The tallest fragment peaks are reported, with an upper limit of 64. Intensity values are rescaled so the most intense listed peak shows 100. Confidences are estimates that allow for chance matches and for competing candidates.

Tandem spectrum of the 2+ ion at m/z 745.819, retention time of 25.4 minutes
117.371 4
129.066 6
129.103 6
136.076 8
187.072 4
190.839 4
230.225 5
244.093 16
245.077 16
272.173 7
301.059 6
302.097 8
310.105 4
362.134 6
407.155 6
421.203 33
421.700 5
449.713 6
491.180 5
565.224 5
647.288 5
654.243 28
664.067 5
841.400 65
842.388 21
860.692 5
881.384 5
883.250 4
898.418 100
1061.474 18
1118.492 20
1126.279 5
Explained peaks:
y2 +PR 272.173
y6 647.288
y8 +PP 841.400
y8^2+ 421.203
y9 +G 898.418
y9^2+ 449.713
y10 +Y 1061.474
y11 +G 1118.492
b2 +GA 129.066
b3 +D 244.093
y9-NH3 881.384
internal AD 187.072
internal DE 245.077
internal DEG 302.097
internal EGYG 407.155
immonium Y 136.076
First choice: GADEGYGPPC(cam)GSAPR (near certain)
Calculated monoisotopic mass: 1489.6256 Da | Explained intensity: 73% | Taxon: Toxoplasma gondii | Residues the ladder does not order: G1-A2, C10-A13, P14-R15

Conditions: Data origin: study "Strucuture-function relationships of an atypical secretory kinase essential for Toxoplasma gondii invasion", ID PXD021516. Species: Toxoplasma gondii GT1. RON4 immunoprecipitate run into SDS-PAGE gel, in-gel trypsin digestion, nanoLC (Easy nLC 1000, C18) on Q Exactive Plus Orbitrap. The digestion used trypsin. Instrument of acquisition: Q Exactive Plus.